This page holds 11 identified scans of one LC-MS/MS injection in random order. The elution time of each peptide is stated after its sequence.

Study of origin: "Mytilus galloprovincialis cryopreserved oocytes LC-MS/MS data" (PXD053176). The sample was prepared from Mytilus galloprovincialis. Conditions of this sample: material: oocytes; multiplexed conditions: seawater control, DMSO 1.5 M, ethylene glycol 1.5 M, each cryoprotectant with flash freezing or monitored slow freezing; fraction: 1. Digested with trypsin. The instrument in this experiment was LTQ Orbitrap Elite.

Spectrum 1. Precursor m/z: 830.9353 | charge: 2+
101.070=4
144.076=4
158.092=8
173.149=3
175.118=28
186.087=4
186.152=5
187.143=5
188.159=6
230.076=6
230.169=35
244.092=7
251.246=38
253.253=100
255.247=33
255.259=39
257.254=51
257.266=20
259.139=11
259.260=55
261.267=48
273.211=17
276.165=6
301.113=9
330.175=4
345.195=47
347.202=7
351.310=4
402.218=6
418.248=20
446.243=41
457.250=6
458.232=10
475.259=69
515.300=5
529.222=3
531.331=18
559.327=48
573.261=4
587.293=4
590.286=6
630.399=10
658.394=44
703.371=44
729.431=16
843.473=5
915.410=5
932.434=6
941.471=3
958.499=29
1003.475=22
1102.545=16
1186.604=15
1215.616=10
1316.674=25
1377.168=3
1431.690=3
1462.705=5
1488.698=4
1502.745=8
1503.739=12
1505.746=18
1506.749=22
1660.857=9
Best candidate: [TMT6plex]-DTLVANDLDQATR
How sure: confident, 99%
What each peak is: 101.070 -> imm(Q), 158.092 -> y(1)-17, 175.118 -> y(1), 186.087 -> internal-AN, 230.076 -> internal-ND, 230.169 -> intact tag, 244.092 -> internal-DQ, 259.139 -> y(2)-17, 276.165 -> y(2), 301.113 -> internal-AND, 330.175 -> y(3)-17, 345.195 -> b(1), 347.202 -> y(3), 418.248 -> a(2), 446.243 -> b(2), 457.250 -> y(4)-18, 458.232 -> y(4)-17, 475.259 -> y(4), 531.331 -> a(3), 559.327 -> b(3), 573.261 -> y(5)-17, 590.286 -> y(5), 630.399 -> a(4), 658.394 -> b(4), 703.371 -> y(6), 729.431 -> b(5), 843.473 -> b(6), 915.410 -> y(8)-17, 932.434 -> y(8), 941.471 -> b(7)-17, 958.499 -> b(7), 1003.475 -> y(9), 1102.545 -> y(10), 1186.604 -> b(9), 1215.616 -> y(11), 1316.674 -> y(12), 1660.857 -> prec
Retention time: 105.2 min

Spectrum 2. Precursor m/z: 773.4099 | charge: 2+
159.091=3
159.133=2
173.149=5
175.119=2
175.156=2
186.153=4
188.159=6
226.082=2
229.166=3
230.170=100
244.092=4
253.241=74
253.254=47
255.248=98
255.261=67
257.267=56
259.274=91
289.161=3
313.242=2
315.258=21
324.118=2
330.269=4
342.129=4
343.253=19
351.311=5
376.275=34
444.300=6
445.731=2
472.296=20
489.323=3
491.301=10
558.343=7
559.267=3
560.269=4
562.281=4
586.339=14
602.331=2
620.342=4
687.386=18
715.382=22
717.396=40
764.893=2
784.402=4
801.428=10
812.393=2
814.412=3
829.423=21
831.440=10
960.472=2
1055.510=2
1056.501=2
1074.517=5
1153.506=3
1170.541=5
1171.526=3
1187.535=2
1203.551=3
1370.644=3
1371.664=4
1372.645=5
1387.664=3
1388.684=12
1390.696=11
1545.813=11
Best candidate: [TMT6plex]-LENENPEDK[TMT6plex]
How sure: confident, 99%
What each peak is: 230.170 -> intact tag, 315.258 -> a(1), 324.118 -> internal-PED-18, 342.129 -> internal-PED, 343.253 -> b(1), 376.275 -> y(1), 444.300 -> a(2), 472.296 -> b(2), 491.301 -> y(2), 558.343 -> a(3), 586.339 -> b(3), 602.331 -> y(3)-18, 620.342 -> y(3), 687.386 -> a(4), 715.382 -> b(4), 717.396 -> y(4), 764.893 -> prec-17^2+, 801.428 -> a(5), 812.393 -> b(5)-17, 814.412 -> y(5)-17, 829.423 -> b(5), 831.440 -> y(5), 960.472 -> y(6), 1055.510 -> b(7), 1074.517 -> y(7), 1153.506 -> b(8)-17, 1170.541 -> b(8), 1545.813 -> prec
Retention time: 80.7 min

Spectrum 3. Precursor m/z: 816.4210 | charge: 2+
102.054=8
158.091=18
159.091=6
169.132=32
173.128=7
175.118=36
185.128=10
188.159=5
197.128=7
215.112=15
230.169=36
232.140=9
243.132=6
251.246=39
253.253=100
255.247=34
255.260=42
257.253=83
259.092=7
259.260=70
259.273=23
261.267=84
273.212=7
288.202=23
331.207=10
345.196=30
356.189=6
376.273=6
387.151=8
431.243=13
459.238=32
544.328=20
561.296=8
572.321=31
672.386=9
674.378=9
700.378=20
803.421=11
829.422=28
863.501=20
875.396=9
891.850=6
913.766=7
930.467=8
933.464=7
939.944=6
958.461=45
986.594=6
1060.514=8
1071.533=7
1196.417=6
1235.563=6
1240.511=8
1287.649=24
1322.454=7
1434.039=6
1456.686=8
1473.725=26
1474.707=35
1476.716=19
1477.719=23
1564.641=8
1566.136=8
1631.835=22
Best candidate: [TMT6plex]-DNLQEEIETVGR
How sure: confident, 99%
What each peak is: 102.054 -> imm(E), 158.091 -> y(1)-17, 175.118 -> y(1), 215.112 -> y(2)-17, 230.169 -> intact tag, 232.140 -> y(2), 331.207 -> y(3), 345.196 -> b(1), 356.189 -> internal-NLQ, 387.151 -> internal-QEE, 431.243 -> a(2), 459.238 -> b(2), 544.328 -> a(3), 561.296 -> y(5), 572.321 -> b(3), 672.386 -> a(4), 674.378 -> y(6), 700.378 -> b(4), 803.421 -> y(7), 829.422 -> b(5), 930.467 -> a(6), 958.461 -> b(6), 1060.514 -> y(9), 1287.649 -> y(11), 1631.835 -> prec
Retention time: 116.9 min

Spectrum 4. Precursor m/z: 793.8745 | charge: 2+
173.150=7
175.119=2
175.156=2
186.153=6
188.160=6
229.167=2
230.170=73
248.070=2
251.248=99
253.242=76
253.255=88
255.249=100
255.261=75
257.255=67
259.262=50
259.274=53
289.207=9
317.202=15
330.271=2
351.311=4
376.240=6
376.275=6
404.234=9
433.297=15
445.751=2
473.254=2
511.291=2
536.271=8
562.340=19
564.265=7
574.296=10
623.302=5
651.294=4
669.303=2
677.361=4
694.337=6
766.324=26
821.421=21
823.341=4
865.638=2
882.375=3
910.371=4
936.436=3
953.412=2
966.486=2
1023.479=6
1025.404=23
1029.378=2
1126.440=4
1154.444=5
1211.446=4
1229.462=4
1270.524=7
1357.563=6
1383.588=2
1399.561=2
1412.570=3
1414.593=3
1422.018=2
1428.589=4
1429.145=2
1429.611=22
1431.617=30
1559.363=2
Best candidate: [TMT6plex]-SSC[Carbamidomethyl]SDGSDEGK[TMT6plex]
How sure: confident, 99%
What each peak is: 230.170 -> intact tag, 289.207 -> a(1), 317.202 -> b(1), 376.240 -> a(2), 376.275 -> y(1), 404.234 -> b(2), 433.297 -> y(2), 536.271 -> a(3), 562.340 -> y(3), 564.265 -> b(3), 623.302 -> a(4), 651.294 -> b(4), 677.361 -> y(4), 766.324 -> b(5), 821.421 -> y(6), 823.341 -> b(6), 910.371 -> b(7), 936.436 -> y(7), 1023.479 -> y(8), 1025.404 -> b(8), 1154.444 -> b(9)
Retention time: 49.4 min

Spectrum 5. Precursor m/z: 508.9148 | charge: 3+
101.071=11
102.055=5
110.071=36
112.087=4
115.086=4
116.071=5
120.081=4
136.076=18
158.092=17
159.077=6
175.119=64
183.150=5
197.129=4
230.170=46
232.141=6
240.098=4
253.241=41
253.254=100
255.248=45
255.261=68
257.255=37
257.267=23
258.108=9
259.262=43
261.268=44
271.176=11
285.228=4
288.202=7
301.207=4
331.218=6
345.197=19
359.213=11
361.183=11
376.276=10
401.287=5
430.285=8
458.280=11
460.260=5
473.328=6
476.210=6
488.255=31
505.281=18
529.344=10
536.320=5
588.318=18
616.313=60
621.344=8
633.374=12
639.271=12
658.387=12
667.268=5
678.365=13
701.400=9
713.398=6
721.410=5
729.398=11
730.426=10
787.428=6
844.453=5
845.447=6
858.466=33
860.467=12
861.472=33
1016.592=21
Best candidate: [TMT6plex]-DIYGAHYDEGR
How sure: confident, 99%
What each peak is: 102.055 -> imm(E), 110.071 -> imm(H), 112.087 -> imm(R-17), 136.076 -> imm(Y), 158.092 -> y(1)-17, 175.119 -> y(1), 230.170 -> intact tag, 232.141 -> y(2), 345.197 -> b(1), 361.183 -> y(3), 430.285 -> a(2), 458.280 -> b(2), 476.210 -> y(4), 621.344 -> b(3), 639.271 -> y(5), 678.365 -> b(4)
Retention time: 73.0 min

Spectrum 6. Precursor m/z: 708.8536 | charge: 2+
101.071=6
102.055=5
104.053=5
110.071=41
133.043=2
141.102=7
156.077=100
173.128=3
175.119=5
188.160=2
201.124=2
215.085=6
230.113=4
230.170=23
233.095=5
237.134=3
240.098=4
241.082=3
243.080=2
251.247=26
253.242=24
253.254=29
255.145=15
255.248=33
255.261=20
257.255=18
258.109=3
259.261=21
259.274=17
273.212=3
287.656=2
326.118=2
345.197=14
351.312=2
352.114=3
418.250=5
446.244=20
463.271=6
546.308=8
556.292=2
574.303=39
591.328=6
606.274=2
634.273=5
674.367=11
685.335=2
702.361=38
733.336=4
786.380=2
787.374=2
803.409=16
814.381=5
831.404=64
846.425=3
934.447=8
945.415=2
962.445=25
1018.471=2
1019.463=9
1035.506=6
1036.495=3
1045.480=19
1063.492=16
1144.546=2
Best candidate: [TMT6plex]-DTQQEMTVVH
How sure: confident, 99%
What each peak is: 101.071 -> imm(Q), 102.055 -> imm(E), 104.053 -> imm(M), 110.071 -> imm(H), 156.077 -> y(1), 173.128 -> internal-TV-28, 201.124 -> internal-TV, 215.085 -> internal-MT-18, 230.113 -> internal-TQ, 230.170 -> intact tag, 233.095 -> internal-MT, 237.134 -> y(2)-18, 240.098 -> internal-QE-18, 255.145 -> y(2), 258.109 -> internal-QE, 345.197 -> b(1), 418.250 -> a(2), 446.244 -> b(2), 546.308 -> a(3), 556.292 -> b(3)-18, 574.303 -> b(3), 674.367 -> a(4), 685.335 -> b(4)-17, 702.361 -> b(4), 803.409 -> a(5), 814.381 -> b(5)-17, 831.404 -> b(5), 934.447 -> a(6), 945.415 -> b(6)-17, 962.445 -> b(6), 1045.480 -> b(7)-18, 1063.492 -> b(7), 1144.546 -> b(8)-18
Retention time: 76.3 min

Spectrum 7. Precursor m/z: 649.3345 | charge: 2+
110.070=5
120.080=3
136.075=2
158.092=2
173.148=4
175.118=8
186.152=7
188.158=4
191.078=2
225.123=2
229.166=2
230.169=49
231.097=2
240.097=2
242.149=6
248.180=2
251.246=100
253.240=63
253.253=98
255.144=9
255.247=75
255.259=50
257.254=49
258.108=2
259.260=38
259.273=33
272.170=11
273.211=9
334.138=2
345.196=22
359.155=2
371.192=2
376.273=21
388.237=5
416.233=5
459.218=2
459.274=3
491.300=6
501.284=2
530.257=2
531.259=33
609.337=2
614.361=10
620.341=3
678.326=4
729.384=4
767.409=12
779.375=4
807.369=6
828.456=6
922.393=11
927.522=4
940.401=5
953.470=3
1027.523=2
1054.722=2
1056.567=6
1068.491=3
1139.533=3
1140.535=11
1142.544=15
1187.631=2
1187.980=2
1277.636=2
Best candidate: [TMT6plex]-DADFEDK[TMT6plex]
How sure: confident, 98%
What each peak is: 120.080 -> imm(F), 230.169 -> intact tag, 345.196 -> b(1), 376.273 -> y(1), 388.237 -> a(2), 416.233 -> b(2), 491.300 -> y(2), 531.259 -> b(3), 620.341 -> y(3), 678.326 -> b(4), 767.409 -> y(4), 779.375 -> a(5), 807.369 -> b(5), 922.393 -> b(6), 953.470 -> y(6)
Retention time: 85.8 min

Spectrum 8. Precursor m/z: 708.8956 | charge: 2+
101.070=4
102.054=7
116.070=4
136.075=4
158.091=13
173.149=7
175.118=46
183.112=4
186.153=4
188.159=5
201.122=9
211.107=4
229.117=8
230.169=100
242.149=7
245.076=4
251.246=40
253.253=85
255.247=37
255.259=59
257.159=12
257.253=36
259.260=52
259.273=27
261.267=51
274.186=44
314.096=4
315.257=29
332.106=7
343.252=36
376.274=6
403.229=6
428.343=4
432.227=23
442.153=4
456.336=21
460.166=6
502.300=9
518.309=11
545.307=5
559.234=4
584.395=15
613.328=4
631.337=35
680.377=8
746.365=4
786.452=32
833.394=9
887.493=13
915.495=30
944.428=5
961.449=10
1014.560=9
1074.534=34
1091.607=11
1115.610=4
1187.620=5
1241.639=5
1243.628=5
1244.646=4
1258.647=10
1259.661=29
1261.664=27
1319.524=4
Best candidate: [TMT6plex]-IIQSDEVEVR
How sure: confident, 99%
What each peak is: 101.070 -> imm(Q), 102.054 -> imm(E), 158.091 -> y(1)-17, 175.118 -> y(1), 230.169 -> intact tag, 257.159 -> y(2)-17, 274.186 -> y(2), 314.096 -> internal-SDE-18, 315.257 -> a(1), 332.106 -> internal-SDE, 343.252 -> b(1), 403.229 -> y(3), 428.343 -> a(2), 456.336 -> b(2), 460.166 -> internal-QSDE, 502.300 -> y(4), 584.395 -> b(3), 613.328 -> y(5)-18, 631.337 -> y(5), 746.365 -> y(6), 786.452 -> b(5), 833.394 -> y(7), 887.493 -> a(6), 915.495 -> b(6), 944.428 -> y(8)-17, 961.449 -> y(8), 1014.560 -> b(7), 1074.534 -> y(9)
Retention time: 99.0 min

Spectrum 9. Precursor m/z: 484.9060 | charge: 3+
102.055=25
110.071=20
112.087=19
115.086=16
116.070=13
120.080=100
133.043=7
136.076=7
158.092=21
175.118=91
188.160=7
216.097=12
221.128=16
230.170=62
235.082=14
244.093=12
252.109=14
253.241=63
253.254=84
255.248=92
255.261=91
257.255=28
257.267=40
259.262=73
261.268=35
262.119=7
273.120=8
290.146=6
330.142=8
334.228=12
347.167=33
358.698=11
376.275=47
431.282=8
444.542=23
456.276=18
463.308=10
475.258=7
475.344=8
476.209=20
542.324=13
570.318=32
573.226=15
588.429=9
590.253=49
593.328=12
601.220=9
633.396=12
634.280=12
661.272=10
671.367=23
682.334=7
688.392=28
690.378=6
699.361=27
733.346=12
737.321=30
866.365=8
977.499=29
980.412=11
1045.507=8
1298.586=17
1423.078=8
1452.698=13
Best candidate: [TMT6plex]-SRNEFNEGDR
How sure: confident, 99%
What each peak is: 102.055 -> imm(E), 112.087 -> imm(R-17), 120.080 -> imm(F), 158.092 -> y(1)-17, 175.118 -> y(1), 230.170 -> intact tag, 273.120 -> y(2)-17, 290.146 -> y(2), 330.142 -> y(3)-17, 347.167 -> y(3), 358.698 -> b(4)^2+, 456.276 -> b(2)-17, 476.209 -> y(4), 570.318 -> b(3)-17, 573.226 -> y(5)-17, 590.253 -> y(5), 699.361 -> b(4)-17, 737.321 -> y(6), 866.365 -> y(7), 977.499 -> b(6), 980.412 -> y(8), 1452.698 -> prec
Retention time: 43.5 min

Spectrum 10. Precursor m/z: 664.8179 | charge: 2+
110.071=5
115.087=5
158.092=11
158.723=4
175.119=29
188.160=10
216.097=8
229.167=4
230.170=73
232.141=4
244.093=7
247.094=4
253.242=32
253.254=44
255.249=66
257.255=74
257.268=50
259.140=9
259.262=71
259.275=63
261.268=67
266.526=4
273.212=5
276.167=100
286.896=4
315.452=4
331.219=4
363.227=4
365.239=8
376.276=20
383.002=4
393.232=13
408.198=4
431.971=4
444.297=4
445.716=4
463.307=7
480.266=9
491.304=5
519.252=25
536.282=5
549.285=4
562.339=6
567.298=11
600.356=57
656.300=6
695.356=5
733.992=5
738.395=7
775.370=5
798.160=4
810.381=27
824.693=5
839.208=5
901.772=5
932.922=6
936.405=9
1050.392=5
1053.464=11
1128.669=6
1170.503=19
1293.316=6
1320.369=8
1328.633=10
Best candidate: [TMT6plex]-YSSAGDAGDTR
How sure: confident, 99%
What each peak is: 158.092 -> y(1)-17, 175.119 -> y(1), 216.097 -> internal-SAG, 230.170 -> intact tag, 244.093 -> internal-AGD, 259.140 -> y(2)-17, 276.167 -> y(2), 365.239 -> a(1), 393.232 -> b(1), 480.266 -> b(2), 519.252 -> y(5), 549.285 -> b(3)-18, 567.298 -> b(3), 656.300 -> prec-17^2+, 695.356 -> b(5), 810.381 -> b(6), 936.405 -> y(10), 1053.464 -> b(9), 1328.633 -> prec
Retention time: 51.3 min

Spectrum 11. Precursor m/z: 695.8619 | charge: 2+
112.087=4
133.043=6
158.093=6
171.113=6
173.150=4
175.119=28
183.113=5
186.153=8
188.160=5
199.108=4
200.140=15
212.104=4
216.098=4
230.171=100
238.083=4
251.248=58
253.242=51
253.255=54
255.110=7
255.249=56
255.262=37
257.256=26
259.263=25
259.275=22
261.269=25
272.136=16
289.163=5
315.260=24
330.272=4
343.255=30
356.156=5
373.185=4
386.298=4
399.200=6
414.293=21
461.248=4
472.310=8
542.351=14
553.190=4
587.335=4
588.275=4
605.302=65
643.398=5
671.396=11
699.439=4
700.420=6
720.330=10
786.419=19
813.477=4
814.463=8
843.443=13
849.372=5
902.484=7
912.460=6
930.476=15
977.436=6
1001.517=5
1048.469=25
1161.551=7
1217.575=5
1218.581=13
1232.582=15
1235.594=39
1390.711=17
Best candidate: [TMT6plex]-LAQEDGSATNR
How sure: confident, 99%
What each peak is: 112.087 -> imm(R-17), 158.093 -> y(1)-17, 175.119 -> y(1), 216.098 -> internal-GSA, 230.171 -> intact tag, 272.136 -> y(2)-17, 289.163 -> y(2), 315.260 -> a(1), 343.255 -> b(1), 373.185 -> y(3)-17, 386.298 -> a(2), 414.293 -> b(2), 461.248 -> y(4), 542.351 -> b(3), 588.275 -> y(6)-17, 605.302 -> y(6), 643.398 -> a(4), 671.396 -> b(4), 720.330 -> y(7), 786.419 -> b(5), 843.443 -> b(6), 849.372 -> y(8), 902.484 -> a(7), 912.460 -> b(7)-18, 930.476 -> b(7), 977.436 -> y(9), 1001.517 -> b(8), 1048.469 -> y(10), 1390.711 -> prec
Retention time: 57.5 min